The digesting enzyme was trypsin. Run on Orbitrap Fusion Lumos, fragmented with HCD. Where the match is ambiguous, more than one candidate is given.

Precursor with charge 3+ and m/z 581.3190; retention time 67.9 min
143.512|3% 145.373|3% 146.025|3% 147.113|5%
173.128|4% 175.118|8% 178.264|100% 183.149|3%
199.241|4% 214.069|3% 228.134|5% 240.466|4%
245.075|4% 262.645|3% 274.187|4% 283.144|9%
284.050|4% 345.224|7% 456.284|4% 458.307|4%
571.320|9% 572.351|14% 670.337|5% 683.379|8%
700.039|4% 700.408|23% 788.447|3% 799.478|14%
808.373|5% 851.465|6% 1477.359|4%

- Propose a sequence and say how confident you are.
  LADEQLSSVVQNLAVR
P(correct): 0.99

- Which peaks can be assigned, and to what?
  175.118: y(1)
274.187: y(2)
345.224: y(3)
458.307: y(4)
572.351: y(5)
670.337: b(6)
683.379: y(6)-NH3
700.408: y(6)
799.478: y(7)

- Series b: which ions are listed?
  b6.